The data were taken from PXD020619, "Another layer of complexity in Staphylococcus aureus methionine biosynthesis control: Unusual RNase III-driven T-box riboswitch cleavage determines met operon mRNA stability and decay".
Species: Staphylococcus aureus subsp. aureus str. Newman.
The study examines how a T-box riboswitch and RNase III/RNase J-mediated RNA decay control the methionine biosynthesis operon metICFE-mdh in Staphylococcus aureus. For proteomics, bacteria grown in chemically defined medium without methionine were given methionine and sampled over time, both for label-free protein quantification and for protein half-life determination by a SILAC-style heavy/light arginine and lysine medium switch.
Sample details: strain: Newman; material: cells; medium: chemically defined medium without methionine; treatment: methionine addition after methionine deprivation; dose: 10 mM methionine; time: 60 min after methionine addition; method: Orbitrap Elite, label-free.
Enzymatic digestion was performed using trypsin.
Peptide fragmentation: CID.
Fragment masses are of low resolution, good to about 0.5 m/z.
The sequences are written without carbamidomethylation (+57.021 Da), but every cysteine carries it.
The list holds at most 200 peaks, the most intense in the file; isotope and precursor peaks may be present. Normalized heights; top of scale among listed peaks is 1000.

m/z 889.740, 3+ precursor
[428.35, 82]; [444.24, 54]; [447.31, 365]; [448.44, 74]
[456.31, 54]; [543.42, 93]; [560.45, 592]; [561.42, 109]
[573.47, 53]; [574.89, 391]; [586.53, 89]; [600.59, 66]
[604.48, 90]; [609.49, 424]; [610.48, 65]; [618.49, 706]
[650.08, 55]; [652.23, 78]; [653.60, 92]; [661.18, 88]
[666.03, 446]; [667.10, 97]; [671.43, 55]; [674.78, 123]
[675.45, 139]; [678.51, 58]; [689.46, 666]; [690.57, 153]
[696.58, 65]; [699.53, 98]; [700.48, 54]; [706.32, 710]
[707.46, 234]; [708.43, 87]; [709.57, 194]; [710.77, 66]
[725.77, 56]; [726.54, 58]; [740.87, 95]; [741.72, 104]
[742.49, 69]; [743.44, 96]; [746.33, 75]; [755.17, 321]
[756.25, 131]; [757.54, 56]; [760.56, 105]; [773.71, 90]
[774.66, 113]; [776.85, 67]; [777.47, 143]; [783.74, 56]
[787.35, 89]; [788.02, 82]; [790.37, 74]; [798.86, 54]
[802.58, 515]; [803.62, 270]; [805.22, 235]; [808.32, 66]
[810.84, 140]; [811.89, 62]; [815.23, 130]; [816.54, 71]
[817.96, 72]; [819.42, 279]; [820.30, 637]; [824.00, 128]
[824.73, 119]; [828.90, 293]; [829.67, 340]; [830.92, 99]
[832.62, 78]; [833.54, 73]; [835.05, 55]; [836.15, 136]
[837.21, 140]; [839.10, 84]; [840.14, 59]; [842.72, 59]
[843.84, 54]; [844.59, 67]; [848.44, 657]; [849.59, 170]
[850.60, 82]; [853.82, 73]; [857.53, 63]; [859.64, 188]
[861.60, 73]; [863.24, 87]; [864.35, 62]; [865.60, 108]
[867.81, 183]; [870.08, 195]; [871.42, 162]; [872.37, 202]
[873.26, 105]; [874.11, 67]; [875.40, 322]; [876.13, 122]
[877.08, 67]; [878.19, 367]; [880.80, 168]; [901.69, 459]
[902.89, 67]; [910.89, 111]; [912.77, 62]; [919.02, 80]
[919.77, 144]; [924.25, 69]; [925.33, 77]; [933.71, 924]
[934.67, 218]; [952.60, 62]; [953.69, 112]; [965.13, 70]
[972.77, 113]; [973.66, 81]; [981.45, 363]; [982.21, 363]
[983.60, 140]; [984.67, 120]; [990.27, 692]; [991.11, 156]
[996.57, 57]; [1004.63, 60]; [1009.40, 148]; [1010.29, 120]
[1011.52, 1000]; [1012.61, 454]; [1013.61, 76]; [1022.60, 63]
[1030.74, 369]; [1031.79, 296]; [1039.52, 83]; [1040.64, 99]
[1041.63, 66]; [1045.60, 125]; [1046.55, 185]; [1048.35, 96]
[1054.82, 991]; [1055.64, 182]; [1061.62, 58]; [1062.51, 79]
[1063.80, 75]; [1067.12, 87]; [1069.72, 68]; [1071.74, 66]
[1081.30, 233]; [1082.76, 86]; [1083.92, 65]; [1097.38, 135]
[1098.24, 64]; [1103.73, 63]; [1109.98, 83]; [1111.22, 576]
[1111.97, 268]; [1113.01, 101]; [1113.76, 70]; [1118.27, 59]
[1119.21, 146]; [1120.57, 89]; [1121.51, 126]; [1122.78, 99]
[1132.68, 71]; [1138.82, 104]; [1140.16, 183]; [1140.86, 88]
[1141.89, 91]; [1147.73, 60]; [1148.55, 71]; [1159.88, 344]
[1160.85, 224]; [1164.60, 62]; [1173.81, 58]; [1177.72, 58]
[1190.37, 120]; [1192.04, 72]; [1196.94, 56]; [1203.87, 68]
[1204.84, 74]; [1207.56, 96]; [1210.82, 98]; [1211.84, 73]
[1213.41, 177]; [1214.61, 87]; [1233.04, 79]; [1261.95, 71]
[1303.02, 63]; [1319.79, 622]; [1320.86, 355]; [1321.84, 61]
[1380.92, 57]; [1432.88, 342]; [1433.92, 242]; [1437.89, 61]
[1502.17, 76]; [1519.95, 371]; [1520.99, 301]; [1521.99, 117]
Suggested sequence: M(+15.99)LNSFD(-18.01)AAYHSLCEEVLEIGNTR
Conf.: 0.45
Other contenders: M(+15.99)LNS(-18.01)FDAAYHSLCEEVLEIGNTR 0.40
These differ only in where the modification sits.
Protein: Thymidylate synthase (thyA, A6QGX8)
Protein positions: 1-23
Assignments (best match): y4 447.31, y4 M+1 448.44, y5-NH3 543.42, y5 560.45, y5 M+1 561.42, b10 2+ 574.89, b5 609.49, b5 M+1 610.48, b11 2+ 618.49, b12-H2O 2+ 666.03, y6-H2O 671.43, y6 689.46, y6 M+1 690.57, b6 706.32, b6 M+1 707.46, b13 2+ 755.17, y13 2+ 760.56, b7 777.47, y7 802.58, y7 M+1 803.62, b14 2+ 819.42, b8 848.44, b8 M+1 849.59, y8 901.69, y8 M+1 902.89, b16 2+ 933.71, a9 983.60, b17 2+ 990.27, b9 1011.52, b9 M+1 1012.61, y9 1030.74, y9 M+1 1031.79, b18 2+ 1054.82, y19 2+ 1103.73, b19 2+ 1111.22, a10 1120.57, b10 1148.55, y10 1159.88, y10 M+1 1160.85, y11 1319.79, y11 M+1 1320.86, y12 1432.88, y12 M+1 1433.92, y13 1519.95, y13 M+1 1520.99